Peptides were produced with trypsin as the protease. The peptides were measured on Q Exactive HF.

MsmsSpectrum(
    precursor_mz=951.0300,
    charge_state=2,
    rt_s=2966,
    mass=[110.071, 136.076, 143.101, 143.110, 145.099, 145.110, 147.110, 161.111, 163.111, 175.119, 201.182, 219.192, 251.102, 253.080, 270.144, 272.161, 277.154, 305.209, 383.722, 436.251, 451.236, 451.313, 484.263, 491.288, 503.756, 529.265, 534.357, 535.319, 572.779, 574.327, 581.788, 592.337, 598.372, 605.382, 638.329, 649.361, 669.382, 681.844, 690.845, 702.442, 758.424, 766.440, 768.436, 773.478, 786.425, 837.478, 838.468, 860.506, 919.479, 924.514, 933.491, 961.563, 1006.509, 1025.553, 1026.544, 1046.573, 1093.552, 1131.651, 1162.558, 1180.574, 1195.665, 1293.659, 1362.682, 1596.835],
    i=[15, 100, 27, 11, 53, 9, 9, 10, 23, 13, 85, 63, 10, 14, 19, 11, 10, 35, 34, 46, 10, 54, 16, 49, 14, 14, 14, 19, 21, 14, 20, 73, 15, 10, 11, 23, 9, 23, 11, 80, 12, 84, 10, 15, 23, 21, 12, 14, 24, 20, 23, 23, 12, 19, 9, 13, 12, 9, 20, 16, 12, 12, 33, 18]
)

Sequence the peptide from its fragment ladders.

The neutral mass of the precursor (m/z 951.0300, 2+) is 1900.045 Da.

In the b series, reading runs from the N-terminus and begins at a proton (1.007):
b1 436.251: +435.244 = M with the terminal +304.21
b2 535.319: +99.068 = V
b3 649.361: +114.042 = N
b4 786.425: +137.064 = H
b5 933.491: +147.066 = F
b6 1046.573: +113.082 = L/I
The gap from the last b ion to the whole peptide (MH+, less water) is 836.47, which corresponds to an unread stretch

Sequence with mass gaps: (+304.21)-MVNHFL<gap 836.47>. I and L are not distinguished.

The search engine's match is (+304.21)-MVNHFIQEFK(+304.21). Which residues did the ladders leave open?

The gap of 836.47 is QEFK(+304.21), calculated 836.470.
The whole peptide comes to 1900.049 Da, against 1900.045 measured.

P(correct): 0.99
Ions assigned:
451.313,y1
436.251,b1
305.209,tag ion
786.425,b4
933.491,b5
649.361,b3
837.478,y4-H2O
535.319,b2
110.071,Imm-H
1046.573,b6
838.468,y4-NH3
758.424,a4